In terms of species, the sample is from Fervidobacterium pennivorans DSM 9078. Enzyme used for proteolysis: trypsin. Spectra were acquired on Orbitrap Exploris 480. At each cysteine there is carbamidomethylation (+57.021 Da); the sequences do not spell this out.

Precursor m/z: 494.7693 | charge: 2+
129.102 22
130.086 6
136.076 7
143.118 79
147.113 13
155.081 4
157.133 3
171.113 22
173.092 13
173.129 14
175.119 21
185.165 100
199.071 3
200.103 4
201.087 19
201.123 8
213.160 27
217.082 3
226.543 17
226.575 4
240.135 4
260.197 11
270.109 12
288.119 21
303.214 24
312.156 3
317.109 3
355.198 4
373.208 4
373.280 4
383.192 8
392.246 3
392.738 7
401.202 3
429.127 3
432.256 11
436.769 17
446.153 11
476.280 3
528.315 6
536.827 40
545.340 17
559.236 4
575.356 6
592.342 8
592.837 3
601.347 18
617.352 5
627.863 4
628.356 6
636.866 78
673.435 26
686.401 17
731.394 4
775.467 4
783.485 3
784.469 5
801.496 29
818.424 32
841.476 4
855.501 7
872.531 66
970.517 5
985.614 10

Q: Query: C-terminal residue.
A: Lysine, K.

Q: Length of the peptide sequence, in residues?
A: 9 amino acid residues.

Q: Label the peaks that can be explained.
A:
129.10: y1-18
130.09: y1-17
143.12: a2
147.11: y1
171.11: b2
240.14: b3-18
260.20: y2
373.28: y3
401.20: y7-17^2+
617.35: y5
731.39: y6
818.42: y7

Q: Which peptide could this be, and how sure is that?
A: GLSNDEILK
Confidence: almost certain, 99%

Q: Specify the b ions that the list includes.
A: b2.

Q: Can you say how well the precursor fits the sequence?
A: The calculated value is m/z 494.7691, and the resulting error is +0.4 ppm.